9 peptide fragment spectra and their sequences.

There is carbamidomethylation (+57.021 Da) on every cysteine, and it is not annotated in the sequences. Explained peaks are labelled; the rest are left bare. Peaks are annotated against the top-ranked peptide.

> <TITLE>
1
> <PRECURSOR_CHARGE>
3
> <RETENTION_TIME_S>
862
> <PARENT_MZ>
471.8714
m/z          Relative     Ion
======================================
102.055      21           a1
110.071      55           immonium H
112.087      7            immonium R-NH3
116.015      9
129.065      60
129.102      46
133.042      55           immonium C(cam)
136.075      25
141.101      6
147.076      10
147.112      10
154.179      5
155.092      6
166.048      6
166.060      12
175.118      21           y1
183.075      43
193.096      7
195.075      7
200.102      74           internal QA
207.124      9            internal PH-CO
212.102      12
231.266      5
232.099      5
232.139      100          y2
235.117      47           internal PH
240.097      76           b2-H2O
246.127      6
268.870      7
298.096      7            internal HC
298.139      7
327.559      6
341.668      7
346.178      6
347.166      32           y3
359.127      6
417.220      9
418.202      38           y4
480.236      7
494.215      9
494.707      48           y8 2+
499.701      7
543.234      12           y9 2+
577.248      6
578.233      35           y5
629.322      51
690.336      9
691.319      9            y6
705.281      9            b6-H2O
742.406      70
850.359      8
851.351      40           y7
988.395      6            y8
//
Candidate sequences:
1. EQAPHCICAN(deam)GR: confident, 99%
Mods: deamidation on N10 | Bonds covered: 9 of 11 | From protein: Alpha-2-macroglobulin (A2M, P01023) | Observed mass: 1412.592 Da | Order taken from the database: E1-A3

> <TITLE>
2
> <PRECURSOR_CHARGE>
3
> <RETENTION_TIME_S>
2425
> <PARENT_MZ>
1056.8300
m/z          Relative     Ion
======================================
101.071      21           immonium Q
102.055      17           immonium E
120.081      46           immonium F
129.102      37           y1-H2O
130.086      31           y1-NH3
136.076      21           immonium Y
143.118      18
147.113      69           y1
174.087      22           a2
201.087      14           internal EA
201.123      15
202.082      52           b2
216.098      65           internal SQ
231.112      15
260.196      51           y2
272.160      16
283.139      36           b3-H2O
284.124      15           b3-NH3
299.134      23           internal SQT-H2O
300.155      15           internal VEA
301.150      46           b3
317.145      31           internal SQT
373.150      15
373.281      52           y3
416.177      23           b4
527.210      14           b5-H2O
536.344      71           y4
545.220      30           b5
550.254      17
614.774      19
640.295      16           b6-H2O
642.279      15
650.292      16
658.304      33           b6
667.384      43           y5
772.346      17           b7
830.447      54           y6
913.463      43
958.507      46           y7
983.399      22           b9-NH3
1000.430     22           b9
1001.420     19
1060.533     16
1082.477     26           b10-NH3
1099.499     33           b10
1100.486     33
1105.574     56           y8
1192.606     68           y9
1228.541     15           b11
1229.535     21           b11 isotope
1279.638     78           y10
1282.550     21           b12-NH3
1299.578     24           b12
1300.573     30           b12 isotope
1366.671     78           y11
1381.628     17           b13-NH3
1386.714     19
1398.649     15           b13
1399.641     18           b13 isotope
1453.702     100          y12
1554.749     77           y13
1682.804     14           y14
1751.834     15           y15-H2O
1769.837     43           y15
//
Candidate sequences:
1. NSVDELNNNVEAVSQTSSSSFQYMYLLK via the M+1 peak: fairly confident, 90%
Mods: none | Bonds covered: 25 of 27 | From protein: Fibrinogen beta chain (FGB, P02675) | Observed mass: 3167.468 Da (M+1 peak) | Order taken from the database: N1-S2

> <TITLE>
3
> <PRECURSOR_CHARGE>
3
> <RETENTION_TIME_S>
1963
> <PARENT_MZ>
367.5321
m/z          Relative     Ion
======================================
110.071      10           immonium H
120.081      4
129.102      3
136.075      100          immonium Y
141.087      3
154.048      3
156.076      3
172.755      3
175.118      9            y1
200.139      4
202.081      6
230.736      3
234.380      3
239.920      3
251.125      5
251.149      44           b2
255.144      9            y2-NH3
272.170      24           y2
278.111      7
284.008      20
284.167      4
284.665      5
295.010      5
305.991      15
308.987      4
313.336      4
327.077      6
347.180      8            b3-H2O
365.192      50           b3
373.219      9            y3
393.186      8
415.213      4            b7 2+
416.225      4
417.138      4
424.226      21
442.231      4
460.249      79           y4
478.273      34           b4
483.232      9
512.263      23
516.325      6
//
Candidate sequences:
1. LHNLYSTPR: confident, 99%
Mods: none | Bonds covered: 7 of 8 | From protein: Protein chibby homolog 2 (CBY2, Q8NA61) | Observed mass: 1099.574 Da | Order taken from the database: L1-H2

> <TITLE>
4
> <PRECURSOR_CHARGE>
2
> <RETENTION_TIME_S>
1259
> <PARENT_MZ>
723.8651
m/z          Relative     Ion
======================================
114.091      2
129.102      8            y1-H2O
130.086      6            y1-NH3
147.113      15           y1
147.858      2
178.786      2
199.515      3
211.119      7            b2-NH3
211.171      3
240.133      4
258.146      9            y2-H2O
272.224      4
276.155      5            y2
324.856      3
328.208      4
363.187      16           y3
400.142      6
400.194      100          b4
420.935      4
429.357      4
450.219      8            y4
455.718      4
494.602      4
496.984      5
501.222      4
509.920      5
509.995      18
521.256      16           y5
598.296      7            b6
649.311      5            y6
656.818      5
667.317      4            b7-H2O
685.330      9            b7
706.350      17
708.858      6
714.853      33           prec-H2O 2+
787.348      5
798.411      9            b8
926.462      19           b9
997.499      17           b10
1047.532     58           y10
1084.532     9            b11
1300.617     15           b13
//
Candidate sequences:
1. ARGDPTSLQASSEK: confident, 99%
Mods: none | Bonds covered: 9 of 13 | From protein: Myocyte-specific enhancer factor 2B (MEF2B, Q02080) | Observed mass: 1445.716 Da | Order taken from the database: A1-D4, P5-T6

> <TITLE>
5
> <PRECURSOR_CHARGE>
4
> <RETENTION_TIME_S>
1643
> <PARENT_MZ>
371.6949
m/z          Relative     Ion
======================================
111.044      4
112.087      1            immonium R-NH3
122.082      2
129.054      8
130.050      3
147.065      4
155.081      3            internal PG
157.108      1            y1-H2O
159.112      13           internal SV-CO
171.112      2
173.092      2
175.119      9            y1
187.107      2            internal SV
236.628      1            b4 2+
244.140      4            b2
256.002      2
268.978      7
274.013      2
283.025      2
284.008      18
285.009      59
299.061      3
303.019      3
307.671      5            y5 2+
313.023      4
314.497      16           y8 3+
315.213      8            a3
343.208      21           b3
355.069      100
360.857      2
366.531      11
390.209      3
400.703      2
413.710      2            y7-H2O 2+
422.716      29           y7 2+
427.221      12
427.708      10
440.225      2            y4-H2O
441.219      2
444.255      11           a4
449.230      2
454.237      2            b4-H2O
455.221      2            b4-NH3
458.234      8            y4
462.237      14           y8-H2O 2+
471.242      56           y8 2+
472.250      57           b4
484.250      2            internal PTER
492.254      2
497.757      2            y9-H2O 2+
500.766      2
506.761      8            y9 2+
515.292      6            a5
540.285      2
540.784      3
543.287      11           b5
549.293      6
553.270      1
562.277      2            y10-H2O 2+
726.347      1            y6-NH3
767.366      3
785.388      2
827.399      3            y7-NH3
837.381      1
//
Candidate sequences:
1. RSVEAPTERPGER: confident, 99%
Mods: none | Bonds covered: 8 of 12 | From protein: Gem-associated protein 8 (GEMIN8, Q9NWZ8) | Observed mass: 1482.750 Da | Order taken from the database: R1-S2, T7-E8, P10-E12

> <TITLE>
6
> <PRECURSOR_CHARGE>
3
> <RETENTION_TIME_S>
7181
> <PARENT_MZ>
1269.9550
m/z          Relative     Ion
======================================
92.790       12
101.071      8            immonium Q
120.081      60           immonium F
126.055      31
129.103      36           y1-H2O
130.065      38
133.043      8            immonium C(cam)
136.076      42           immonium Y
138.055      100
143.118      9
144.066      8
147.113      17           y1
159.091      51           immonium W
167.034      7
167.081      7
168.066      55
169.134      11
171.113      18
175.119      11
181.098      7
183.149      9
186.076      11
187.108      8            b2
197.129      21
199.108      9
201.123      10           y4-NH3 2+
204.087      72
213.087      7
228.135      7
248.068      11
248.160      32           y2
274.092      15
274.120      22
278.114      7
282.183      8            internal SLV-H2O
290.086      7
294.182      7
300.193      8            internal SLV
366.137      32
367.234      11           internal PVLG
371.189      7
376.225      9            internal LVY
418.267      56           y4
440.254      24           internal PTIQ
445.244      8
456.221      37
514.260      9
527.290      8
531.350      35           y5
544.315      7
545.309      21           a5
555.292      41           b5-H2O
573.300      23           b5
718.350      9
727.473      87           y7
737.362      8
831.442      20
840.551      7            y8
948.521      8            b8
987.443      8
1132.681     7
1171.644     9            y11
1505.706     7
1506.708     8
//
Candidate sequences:
1. VSWSLVYLPTIQSCWNYGFSCSSDELPVLGLTK via the M+1 peak: fairly confident, 85%
Mods: only the fixed ones | Bonds covered: 10 of 32 | From protein: Galectin-3-binding protein (LGALS3BP, Q08380) | Observed mass: 3806.843 Da (M+1 peak) | Order taken from the database: V1-S2, W3-L5, V6-L8, P9-S22, S23-E25, P27-V28, G30-L31

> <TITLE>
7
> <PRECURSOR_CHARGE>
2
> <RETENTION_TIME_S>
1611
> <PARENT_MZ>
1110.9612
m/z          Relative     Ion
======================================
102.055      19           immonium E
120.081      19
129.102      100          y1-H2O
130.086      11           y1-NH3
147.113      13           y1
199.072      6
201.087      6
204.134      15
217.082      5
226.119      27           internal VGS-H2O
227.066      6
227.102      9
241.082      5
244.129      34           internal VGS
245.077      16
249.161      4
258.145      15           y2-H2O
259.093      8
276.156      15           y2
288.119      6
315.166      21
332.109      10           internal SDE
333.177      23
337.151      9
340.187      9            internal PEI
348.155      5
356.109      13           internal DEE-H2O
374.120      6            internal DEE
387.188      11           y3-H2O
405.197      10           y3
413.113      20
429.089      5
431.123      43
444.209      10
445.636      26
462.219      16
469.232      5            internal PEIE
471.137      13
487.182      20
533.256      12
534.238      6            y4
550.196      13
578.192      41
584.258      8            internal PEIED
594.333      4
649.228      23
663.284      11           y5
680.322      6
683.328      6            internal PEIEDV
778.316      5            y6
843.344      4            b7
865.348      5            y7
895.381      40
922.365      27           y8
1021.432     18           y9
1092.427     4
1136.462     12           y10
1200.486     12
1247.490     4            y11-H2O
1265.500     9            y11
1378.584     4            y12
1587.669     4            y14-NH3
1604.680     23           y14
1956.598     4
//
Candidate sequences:
1. (carb)-ESNDKPEIEDVGSDEEEEK: fairly confident, 90%
Mods: carbamylation on the N-terminus | Bonds covered: 13 of 18 | From protein: Putative heat shock protein HSP 90-alpha A5 (HSP90AA5P, Q58FG0) | Observed mass: 2219.908 Da | Order taken from the database: E1-K5, P6-E7

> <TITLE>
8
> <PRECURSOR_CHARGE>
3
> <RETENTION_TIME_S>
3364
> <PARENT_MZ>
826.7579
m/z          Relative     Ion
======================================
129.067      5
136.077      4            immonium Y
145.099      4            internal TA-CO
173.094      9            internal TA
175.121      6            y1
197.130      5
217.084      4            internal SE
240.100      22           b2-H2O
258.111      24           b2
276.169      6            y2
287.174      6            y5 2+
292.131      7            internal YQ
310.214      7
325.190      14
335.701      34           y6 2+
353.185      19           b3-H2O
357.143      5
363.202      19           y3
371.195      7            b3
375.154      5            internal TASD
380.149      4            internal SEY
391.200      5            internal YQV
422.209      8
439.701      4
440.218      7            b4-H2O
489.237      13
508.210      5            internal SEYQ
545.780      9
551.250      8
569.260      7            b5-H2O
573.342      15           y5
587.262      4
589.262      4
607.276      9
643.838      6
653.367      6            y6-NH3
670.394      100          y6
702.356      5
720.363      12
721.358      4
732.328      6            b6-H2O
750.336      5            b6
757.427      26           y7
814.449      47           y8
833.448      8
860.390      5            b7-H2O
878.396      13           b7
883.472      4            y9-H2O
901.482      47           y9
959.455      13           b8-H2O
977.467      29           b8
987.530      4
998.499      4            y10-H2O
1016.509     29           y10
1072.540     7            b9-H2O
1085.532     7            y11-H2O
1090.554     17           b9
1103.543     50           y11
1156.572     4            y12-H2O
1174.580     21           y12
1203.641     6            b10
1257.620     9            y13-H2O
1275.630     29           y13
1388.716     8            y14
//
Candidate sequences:
1. EQISEYQVLITASDSGSPPLSTR: confident, 99%
Mods: none | Bonds covered: 18 of 22 | From protein: Protocadherin alpha-C1 (PCDHAC1, Q9H158) | Observed mass: 2477.252 Da | Order taken from the database: E1-Q2, S4-Y6, P19-L20

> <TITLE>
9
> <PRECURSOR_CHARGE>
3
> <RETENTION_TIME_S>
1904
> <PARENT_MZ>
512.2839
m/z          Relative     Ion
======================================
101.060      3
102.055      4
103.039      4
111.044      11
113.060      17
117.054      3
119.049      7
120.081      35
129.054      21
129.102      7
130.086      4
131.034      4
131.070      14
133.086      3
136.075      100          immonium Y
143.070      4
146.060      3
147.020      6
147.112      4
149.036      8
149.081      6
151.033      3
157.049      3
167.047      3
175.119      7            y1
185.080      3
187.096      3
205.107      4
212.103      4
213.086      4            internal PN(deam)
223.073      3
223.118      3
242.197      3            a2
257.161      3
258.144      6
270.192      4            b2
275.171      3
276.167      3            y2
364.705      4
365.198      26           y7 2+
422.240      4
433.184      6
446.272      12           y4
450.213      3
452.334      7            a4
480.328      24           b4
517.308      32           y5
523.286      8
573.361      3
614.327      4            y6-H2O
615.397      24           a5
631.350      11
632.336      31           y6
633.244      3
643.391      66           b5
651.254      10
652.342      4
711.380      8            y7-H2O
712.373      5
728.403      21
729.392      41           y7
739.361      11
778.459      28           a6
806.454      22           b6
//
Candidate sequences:
1. RIPLYYPN(deam)AGLTR: confident, 99%
Mods: deamidation on N8 | Bonds covered: 9 of 12 | From protein: Apolipoprotein(a) (LPA, P08519) | Observed mass: 1533.830 Da | Order taken from the database: R1-I2, P3-L4, G10-L11

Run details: Taxonomy: Homo sapiens. The digest was prepared with trypsin. Frag. method: HCD.